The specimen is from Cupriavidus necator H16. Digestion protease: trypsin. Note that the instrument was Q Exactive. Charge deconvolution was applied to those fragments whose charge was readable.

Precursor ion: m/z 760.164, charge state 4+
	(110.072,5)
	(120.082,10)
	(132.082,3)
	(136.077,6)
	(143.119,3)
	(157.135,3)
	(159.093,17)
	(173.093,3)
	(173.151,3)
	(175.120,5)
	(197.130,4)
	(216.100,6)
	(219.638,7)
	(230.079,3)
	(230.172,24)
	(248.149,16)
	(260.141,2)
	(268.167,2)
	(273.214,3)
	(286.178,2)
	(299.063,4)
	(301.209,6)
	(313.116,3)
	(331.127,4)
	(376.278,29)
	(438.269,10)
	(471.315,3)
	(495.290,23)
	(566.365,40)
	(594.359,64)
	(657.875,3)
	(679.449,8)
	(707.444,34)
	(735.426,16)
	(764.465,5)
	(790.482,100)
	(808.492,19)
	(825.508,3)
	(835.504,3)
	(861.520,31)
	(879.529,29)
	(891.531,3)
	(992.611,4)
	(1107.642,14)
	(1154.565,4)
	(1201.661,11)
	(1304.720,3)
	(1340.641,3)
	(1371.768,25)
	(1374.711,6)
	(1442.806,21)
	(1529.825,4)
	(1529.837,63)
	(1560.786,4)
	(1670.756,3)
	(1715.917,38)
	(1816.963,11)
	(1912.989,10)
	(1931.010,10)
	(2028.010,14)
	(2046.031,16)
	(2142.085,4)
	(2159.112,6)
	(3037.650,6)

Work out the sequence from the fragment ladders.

The neutral mass of the precursor (m/z 760.164, 4+) is 3036.627 Da.

The y series is read from the C-terminus and starts from water plus a proton (19.018):
y1 376.278: +357.260 = K(+229.16)
y? 735.426: +359.148 = residues left unassigned
y? 891.531: +156.105 = R
y? 1201.661: +310.130 = a gap that may be F + Y (this step gives no order)
y? 1371.768: +170.107 = a gap that may be A + V, or G + L/I (this step gives no order)
y? 1442.806: +71.038 = A
y? 1529.837: +87.031 = S
y? 1715.917: +186.080 = W
y? 1816.963: +101.046 = T
y? 1931.010: +114.047 = N
y? 2046.031: +115.021 = D
y? 2159.112: +113.081 = L/I
MH+ minus the last y ion: 878.52 = residues left unassigned

In the b series, reading runs from the N-terminus and begins at a proton (1.007):
b1 301.209: +300.202 = A with the terminal +229.16
b2 438.269: +137.060 = H
b3 495.290: +57.021 = G
b4 594.359: +99.069 = V
b5 707.444: +113.085 = L/I
b6 808.492: +101.048 = T
b7 879.529: +71.037 = A
b8 992.611: +113.082 = L/I
b9 1107.642: +115.031 = D

Combined: [TMT6plex]-AHGVLTALDNTWSA{170.107}{310.130}R{359.148}K[TMT6plex]. These steps give only the mass of each gap. Mass does not tell L from I, so L stands for either.

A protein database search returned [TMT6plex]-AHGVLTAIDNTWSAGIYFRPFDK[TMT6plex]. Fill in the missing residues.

GI accounts for the 170.107 gap (calc. 170.106).
YF accounts for the 310.130 gap (calc. 310.132).
PFD accounts for the 359.148 gap (calc. 359.148).
Total: 3036.623 Da calculated, 3036.627 Da from the precursor.

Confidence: 99%
Peak assignments: imm. H at 110.072 | imm. F at 120.082 | imm. Y at 136.077 | imm. W at 159.093 | int(TA) at 173.093 | int(NT) at 216.100 | b2²⁺ at 219.638 | int(DN) at 230.079 | intact tag at 230.172 | b3²⁺ at 248.149 | int(LTA-H2O) at 268.167 | a1 at 273.214 | int(LTA) at 286.178 | b1 at 301.209 | int(DNT-H2O) at 313.116 | int(DNT) at 331.127 | y1 at 376.278 | b2 at 438.269 | b3 at 495.290 | a4 at 566.365 | b4 at 594.359 | y8²⁺ at 657.875 | a5 at 679.449 | b5 at 707.444 | y4 at 735.426 | b6-H2O at 790.482 | b6 at 808.492 | b7-H2O at 861.520 | b7 at 879.529 | y5 at 891.531 | b8 at 992.611 | b9 at 1107.642 | y7 at 1201.661 | b11-H2O at 1304.720 | y9 at 1371.768 | y10 at 1442.806 | y11 at 1529.837 | y12 at 1715.917 | y13 at 1816.963 | y14-H2O at 1912.989 | y14 at 1931.010 | y15-H2O at 2028.010 | y15 at 2046.031 | y16-NH3 at 2142.085 | y16 at 2159.112 | precursor at 3037.650